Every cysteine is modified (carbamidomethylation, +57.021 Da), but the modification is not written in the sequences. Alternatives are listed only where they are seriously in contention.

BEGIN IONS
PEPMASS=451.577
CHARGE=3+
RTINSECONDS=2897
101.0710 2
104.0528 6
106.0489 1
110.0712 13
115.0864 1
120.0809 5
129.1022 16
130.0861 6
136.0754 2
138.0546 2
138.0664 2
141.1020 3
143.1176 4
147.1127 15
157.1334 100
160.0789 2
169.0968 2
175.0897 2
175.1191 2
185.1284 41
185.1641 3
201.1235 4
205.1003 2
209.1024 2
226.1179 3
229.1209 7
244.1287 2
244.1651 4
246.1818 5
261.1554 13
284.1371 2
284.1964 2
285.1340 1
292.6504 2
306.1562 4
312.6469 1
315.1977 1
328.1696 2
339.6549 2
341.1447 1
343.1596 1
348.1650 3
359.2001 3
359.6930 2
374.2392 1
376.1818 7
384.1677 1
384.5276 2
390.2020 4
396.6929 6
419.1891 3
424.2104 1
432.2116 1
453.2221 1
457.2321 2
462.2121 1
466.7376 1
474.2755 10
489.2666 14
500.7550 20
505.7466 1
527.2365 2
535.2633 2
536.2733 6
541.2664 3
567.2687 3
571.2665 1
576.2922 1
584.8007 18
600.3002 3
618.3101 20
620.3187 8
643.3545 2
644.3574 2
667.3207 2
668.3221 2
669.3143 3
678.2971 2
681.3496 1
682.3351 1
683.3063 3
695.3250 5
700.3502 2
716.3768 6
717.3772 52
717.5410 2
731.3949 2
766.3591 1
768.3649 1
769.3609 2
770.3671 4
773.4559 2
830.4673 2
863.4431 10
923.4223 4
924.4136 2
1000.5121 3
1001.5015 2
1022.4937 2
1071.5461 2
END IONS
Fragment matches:
147.11 y1
246.18 y2
474.28 y4
716.38 y6
863.44 y7
1000.51 y8
500.76 y8²⁺
1071.55 y9
536.27 y9²⁺
584.80 y10²⁺
390.20 y10³⁺
620.32 y11²⁺
185.13 b2
129.10 y1-H2O
130.09 y1-NH3
576.29 y10-NH3²⁺
157.13 a2
141.10 internal AP-CO
169.10 internal AP
209.10 internal AH
226.12 internal QP
285.13 internal HF
306.16 internal PAH
328.17 internal PMV
453.22 internal PAHF
527.24 internal HFNQ
567.27 internal PAHFN
695.33 internal PAHFNQ
101.07 immonium Q
104.05 immonium M
110.07 immonium H
120.08 immonium F
Top candidate: LAPAHFNQPMVK
Posterior probability: 99%
Modified residues: none
Elemental formula: C62H97N17O15S
Theoretical neutral mass: 1351.7071 Da
Matched intensity: 57%
Observed mass: 1351.709 Da
Order not shown by the fragments: N7-Q8, P9-M10

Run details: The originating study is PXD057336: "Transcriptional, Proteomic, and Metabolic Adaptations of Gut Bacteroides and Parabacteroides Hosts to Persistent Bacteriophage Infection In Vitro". Proteins were cut into peptides with trypsin. Data were collected with HCD fragmentation on Orbitrap Exploris 480.